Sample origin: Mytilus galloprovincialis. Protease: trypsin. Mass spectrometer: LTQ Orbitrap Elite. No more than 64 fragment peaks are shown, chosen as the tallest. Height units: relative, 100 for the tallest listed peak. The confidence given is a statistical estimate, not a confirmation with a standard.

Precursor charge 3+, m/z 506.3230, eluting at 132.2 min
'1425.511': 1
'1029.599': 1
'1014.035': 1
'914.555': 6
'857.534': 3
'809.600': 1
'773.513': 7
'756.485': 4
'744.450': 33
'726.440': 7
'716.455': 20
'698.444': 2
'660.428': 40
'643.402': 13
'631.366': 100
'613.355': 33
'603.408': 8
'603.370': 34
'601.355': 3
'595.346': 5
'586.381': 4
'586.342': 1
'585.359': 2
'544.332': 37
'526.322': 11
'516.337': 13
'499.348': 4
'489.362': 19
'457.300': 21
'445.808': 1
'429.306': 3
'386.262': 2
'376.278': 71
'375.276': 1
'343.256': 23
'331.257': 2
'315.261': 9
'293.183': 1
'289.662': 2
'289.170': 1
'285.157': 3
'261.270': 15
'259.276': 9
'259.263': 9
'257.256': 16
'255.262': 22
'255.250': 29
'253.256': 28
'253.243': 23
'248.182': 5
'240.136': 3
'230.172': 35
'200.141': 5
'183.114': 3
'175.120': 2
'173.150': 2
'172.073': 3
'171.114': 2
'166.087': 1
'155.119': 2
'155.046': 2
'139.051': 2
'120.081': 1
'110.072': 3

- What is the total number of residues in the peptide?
  10 residues in total.

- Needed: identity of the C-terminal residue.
  Lysine, symbol K.

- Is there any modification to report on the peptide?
  Yes. Modification(s): a TMT 6/10/11-plex tag on the N-terminus and a TMT 6/10/11-plex tag on K10.

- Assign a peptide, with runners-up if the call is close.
  [TMT6plex]-LNSSILGNIK[TMT6plex]
Probability correct: 99%
Alternative assignments: none in contention

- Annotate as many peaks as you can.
  376.278 (y1) | 489.362 (y2) | 603.408 (y3) | 660.428 (y4) | 773.513 (y5) | 343.256 (b1) | 457.300 (b2) | 544.332 (b3) | 631.366 (b4) | 744.450 (b5) | 857.534 (b6) | 914.555 (b7) | 586.381 (y3-NH3) | 643.402 (y4-NH3) | 756.485 (y5-NH3) | 526.322 (b3-H2O) | 613.355 (b4-H2O) | 726.440 (b5-H2O) | 315.261 (a1) | 429.306 (a2) | 516.337 (a3) | 603.370 (a4) | 716.455 (a5) | 171.114 (LG internal) | 172.073 (GN internal) | 285.157 (LGN internal) | 230.172 (whole tag)